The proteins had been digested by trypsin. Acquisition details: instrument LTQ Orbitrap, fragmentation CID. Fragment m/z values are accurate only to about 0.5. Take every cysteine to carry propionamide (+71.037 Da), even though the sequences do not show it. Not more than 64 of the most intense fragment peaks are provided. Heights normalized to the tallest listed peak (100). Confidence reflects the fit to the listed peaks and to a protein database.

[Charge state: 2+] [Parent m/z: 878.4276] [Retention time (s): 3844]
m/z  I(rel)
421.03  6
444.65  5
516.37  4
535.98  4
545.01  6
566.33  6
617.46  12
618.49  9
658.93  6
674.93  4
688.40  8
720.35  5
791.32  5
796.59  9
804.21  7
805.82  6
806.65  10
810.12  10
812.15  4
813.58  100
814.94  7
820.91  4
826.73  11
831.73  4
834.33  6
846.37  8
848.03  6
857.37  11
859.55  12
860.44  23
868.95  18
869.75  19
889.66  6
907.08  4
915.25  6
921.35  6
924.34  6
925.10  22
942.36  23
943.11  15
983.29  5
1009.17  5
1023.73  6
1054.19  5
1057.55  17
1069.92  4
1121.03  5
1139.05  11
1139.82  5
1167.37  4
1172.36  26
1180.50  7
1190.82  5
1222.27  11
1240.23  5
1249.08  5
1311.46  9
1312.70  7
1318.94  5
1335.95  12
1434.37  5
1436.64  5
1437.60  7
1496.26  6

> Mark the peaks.
b4 421.03
y5 516.37
b5-H2O 566.33
y6 617.46
y8 813.58
a8 915.25
y9-H2O 924.34
y9 942.36
y10 1057.55
y11 1172.36
b11-H2O 1222.27
b12 1311.46
y13 1436.64

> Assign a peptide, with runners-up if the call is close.
1) VGYTYDDEPVTAGQLK (confidence 99%)

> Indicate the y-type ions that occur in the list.
y5, y6, y8, y9, y10, y11 and y13.

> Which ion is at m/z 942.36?
The signal at m/z 942.36 is annotated y9: the last 9 residues (EPVTAGQLK), charge 1+.

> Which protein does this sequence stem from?
Formate--tetrahydrofolate ligase (fhs, A0A4P9C900), residues 225 to 240.